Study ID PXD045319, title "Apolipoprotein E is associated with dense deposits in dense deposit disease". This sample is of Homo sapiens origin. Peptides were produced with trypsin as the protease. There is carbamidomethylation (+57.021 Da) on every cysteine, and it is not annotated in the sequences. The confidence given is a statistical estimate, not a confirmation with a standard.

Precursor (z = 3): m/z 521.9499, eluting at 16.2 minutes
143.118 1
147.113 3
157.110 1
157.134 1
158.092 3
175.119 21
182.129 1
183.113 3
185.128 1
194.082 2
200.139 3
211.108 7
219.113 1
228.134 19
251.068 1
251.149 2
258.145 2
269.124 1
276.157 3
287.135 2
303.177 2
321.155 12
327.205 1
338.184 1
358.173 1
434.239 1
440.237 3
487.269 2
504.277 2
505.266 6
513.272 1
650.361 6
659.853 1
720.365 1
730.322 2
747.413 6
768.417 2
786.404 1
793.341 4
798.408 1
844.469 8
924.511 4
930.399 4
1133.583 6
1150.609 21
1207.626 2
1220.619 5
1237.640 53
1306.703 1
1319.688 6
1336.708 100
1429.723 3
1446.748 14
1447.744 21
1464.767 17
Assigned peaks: 157.110 is y1-H2O, 158.092 is y1-NH3, 175.119 is y1, 200.139 is a2, 211.108 is b2-NH3, 228.134 is b2, 303.177 is y3, 327.205 is b3, 440.237 is y4, 513.272 is b9^2, 659.853 is y12-H2O^2, 768.417 is y7, 924.511 is y8, 1133.583 is y10-NH3, 1150.609 is y10, 1220.619 is y11-NH3, 1237.640 is y11, 1319.688 is y12-NH3, 1336.708 is y12, 1446.748 is y13-H2O, 1447.744 is y13-NH3, 1464.767 is y13
Proposed peptides:
* VQVSPERTQVHAGR - very strong, 99%
Mods: none; Chemical formula: C65H110N24O21; Calculated monoisotopic mass: 1562.8277 Da; Precursor error: +0.1 ppm; Explained intensity: 78%; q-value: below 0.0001; Source protein: Basement membrane-specific heparan sulfate proteoglycan core protein (HSPG2, P98160); Residues: 1958-1971; Species: Homo sapiens; Precursor neutral mass: 1562.828 Da; Order not fixed by the main ion series: P5-E6, T8-Q9, A12-G13